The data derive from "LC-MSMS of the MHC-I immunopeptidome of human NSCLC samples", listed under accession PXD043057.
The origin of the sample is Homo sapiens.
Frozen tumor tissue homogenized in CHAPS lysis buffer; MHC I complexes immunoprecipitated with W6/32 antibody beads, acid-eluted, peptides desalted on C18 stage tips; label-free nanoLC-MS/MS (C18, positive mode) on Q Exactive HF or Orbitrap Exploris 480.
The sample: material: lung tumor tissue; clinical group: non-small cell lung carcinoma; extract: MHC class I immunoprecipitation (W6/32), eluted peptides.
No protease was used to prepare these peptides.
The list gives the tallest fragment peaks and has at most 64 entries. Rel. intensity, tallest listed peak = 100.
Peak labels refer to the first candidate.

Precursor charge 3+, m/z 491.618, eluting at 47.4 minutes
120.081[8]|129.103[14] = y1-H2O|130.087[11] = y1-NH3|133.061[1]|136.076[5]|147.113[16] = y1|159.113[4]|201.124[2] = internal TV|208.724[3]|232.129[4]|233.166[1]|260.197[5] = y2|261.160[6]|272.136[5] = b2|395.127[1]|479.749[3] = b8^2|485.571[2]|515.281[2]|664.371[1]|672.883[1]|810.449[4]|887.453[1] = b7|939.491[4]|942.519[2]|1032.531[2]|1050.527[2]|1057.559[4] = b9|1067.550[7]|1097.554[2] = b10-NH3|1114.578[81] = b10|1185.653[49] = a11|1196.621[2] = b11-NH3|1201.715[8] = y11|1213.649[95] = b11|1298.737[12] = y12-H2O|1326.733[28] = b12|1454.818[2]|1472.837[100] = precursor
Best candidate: RDMRQTVAVGVIK - very high, 99%
Modifications: none; Calculated monoisotopic mass: 1471.8293 Da; Share of listed intensity explained: 88%; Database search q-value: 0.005; Order taken from the database: R1-D2, M3-V7